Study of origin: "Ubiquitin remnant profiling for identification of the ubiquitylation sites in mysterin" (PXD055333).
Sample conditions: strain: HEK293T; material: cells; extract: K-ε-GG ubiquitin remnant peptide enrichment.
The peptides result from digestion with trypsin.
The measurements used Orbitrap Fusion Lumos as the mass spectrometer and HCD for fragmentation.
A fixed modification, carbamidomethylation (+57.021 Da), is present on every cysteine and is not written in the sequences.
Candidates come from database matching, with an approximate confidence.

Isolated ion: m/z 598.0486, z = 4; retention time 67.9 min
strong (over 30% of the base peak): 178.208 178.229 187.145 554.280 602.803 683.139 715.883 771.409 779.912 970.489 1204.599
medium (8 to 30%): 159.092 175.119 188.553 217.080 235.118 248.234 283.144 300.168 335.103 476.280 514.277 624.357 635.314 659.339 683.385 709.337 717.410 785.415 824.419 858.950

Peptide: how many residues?
Peptide length = 18 residues.

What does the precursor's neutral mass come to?
(m/z − 1.00728) × 4 = 2388.165 Da.

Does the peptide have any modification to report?
Yes, report a diglycine remnant of ubiquitin on K14.

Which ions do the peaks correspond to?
{"y1+ +R": 175.119, "y6+": 970.489, "y7++ +H": 554.280, "y8+ +P": 1204.599, "y8++": 602.803, "y9++ +L": 659.339, "y10++ +L": 715.883, "y11++ +Q": 779.912, "y13++ +SA": 858.950, "b2+ +LW": 300.168, "y11-NH3++": 771.409, "int ES": 217.080, "int PH": 235.118, "immonium W": 159.092}

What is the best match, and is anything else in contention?
#1 LWDEESAQLLPHWK[GG]ETHR (prob. 0.99)

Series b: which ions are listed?
b2.

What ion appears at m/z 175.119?
mz=175.119; ion=y1+; description=the last residue (R), charge 1+